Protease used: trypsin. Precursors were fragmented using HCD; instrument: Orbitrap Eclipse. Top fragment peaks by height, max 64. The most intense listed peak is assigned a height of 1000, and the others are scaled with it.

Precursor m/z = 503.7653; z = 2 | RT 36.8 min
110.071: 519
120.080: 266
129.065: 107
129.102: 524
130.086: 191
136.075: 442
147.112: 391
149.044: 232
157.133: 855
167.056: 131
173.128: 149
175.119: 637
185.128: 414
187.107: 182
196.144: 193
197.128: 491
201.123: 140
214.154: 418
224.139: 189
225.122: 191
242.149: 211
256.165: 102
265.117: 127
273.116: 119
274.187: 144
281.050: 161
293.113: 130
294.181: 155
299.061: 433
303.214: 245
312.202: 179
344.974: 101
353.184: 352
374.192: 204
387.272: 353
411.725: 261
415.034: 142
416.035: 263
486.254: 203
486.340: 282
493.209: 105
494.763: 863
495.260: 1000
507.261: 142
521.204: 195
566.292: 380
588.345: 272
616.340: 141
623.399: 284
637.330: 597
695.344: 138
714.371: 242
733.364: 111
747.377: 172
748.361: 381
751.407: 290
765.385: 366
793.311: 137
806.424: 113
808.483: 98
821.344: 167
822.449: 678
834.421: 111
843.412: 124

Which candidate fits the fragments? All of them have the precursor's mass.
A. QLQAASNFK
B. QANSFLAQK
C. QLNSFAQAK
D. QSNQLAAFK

A
Compare the matched b and y ions: 7 for A, 1 for B, 3 for C and 2 for D.

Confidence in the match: confident, 99%
Peak annotations: 120.080 immonium F, 129.102 y1-H2O+, 130.086 y1-NH3+, 147.112 y1+, 214.154 a2+, 224.139 b2-H2O+, 225.122 b2-NH3+, 242.149 b2+, 273.116 internal ASN, 294.181 y2+, 353.184 b3-NH3+, 374.192 y7-H2O++, 494.763 precursor-H2O++, 495.260 y4+, 566.292 y5+, 637.330 y6+, 695.344 b7-H2O+, 747.377 y7-H2O+, 748.361 y7-NH3+, 765.385 y7+